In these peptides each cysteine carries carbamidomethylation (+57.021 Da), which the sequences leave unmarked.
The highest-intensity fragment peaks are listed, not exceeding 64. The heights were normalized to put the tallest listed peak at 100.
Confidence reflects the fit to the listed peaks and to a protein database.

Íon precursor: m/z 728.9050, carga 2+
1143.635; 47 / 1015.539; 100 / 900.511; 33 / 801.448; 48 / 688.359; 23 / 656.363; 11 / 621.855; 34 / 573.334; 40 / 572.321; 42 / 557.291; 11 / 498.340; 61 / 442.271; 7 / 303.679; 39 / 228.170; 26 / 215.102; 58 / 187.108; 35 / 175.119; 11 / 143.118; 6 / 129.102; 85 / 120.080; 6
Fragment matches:
- 175.119: y1
- 187.108: a2
- 215.102: b2
- 228.170: internal VK
- 442.271: b4
- 557.291: b5
- 572.321: y10(2+)
- 573.334: y5
- 621.855: y11(2+)
- 656.363: b6
- 688.359: y6
- 801.448: y7
- 900.511: y8
- 1015.539: y9
- 1143.635: y10
Candidate peptides:
#1 DVVKDVLDSLTPR	99%
Molecular formula: C63H109N17O22
Mass error: +1.5 ppm
Bond coverage: 8 of 12
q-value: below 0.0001
Neutral mass: 1455.795 Da

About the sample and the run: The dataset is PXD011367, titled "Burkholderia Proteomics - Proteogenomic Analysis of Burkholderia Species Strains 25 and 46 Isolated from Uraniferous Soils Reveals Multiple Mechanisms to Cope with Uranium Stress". The analysed material came from Burkholderia sp. H5.7(2011). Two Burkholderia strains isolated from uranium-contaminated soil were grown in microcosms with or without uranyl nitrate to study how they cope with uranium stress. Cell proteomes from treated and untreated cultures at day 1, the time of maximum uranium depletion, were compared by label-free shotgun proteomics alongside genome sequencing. The enzyme used for digestion was trypsin. Instrument: Q Exactive.